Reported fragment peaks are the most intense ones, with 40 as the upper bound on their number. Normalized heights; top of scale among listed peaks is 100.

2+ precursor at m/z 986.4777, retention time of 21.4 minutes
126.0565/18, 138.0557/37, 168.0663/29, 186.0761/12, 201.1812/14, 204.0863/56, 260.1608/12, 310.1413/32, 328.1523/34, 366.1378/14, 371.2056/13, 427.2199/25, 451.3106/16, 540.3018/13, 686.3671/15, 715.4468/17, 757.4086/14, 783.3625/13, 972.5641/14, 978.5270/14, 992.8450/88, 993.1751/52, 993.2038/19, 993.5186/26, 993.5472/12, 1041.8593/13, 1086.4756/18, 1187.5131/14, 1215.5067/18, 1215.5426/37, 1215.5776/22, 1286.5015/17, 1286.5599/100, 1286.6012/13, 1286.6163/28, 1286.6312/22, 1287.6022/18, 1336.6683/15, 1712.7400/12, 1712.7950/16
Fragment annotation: 1286.5599 b12 | 1215.5426 b11 | 328.1523 int(PTE) | 310.1413 int(PTE-H2O) | 427.2199 int(PTEV) | 1086.4756 b10 | 1712.7950 b16 | 686.3671 y7 | 757.4086 y8 | 371.2056 b3 | 783.3625 b7 | 540.3018 int(PTEVI) | 260.1608 y3
Rank 1: VDRPADETMAEAPTEVIGA
P(correct): 0.85
Other possibilities: none of these (prob. 0.15)
Mods: none
Chemical formula: C82H134N22O32S
Calculated monoisotopic mass: 1970.9255 Da
Mass error: +7.8 ppm
Explained intensity: 35%
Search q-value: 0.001

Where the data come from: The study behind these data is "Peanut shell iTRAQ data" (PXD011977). The sample material stems from Arachis hypogaea. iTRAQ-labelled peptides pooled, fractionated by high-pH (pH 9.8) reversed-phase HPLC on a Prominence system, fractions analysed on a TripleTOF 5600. The sample: run type: fraction series; material: shell; extract: high-pH reversed-phase peptide fraction; itraq channels: mixed treatment conditions. The protease here was trypsin. MS/MS acquired on TripleTOF 5600.